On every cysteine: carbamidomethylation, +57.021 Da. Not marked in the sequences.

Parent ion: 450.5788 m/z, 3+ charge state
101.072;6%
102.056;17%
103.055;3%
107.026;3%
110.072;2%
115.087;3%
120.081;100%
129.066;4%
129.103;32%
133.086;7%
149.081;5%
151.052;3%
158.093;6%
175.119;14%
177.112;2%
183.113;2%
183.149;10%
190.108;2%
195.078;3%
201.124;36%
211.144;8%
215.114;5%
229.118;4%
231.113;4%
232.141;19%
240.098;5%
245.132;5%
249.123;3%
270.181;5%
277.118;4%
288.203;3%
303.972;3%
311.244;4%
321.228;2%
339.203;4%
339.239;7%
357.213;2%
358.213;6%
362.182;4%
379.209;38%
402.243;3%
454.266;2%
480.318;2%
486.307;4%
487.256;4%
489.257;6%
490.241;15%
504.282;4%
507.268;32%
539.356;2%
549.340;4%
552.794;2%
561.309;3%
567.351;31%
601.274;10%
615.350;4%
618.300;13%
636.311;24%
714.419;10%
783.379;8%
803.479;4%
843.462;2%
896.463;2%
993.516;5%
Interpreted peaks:
  175.119 y1
  232.141 y2
  379.209 y3
  190.108 y3(2+)
  507.268 y4
  636.311 y5
  783.379 y6
  896.463 y7
  993.516 y8
  561.309 y9(2+)
  229.118 b2
  357.213 b3
  454.266 b4
  567.351 b5
  714.419 b6
  843.462 b7
  158.093 y1-NH3
  215.114 y2-NH3
  362.182 y3-NH3
  489.257 y4-H2O
  490.241 y4-NH3
  618.300 y5-H2O
  552.794 y9-NH3(2+)
  339.203 b3-H2O
  549.340 b5-H2O
  201.124 a2
  539.356 a5
  183.149 internal PI-CO
  211.144 internal PI
  249.123 internal FE-CO
  277.118 internal FE
  339.239 internal LKP
  358.213 internal PIF
  486.307 internal KPIF
  487.256 internal PIFE
  101.072 immonium Q
  102.056 immonium E
  120.081 immonium F
Ranking: {"DLKPIFEQFGR": "about even, 50%", "DLKPLFEQFGR": "about even, 50%"}
Leucine and isoleucine cannot be told apart here.
Measured neutral mass: 1348.715 Da

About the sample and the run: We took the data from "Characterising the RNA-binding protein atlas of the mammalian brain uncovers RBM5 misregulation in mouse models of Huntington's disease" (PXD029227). Taxonomy: Mus musculus. Sample details: material: brain hemisphere dissociated cells; genotype: wild type (R6/2 littermate); treatment: UV cross-linked (254 nm); extract: oligo(dT) pull-down of RNA-bound peptides; method: Q Exactive HF, C18 nanoLC, DDA. The protease here was trypsin. Acquired with HCD fragmentation.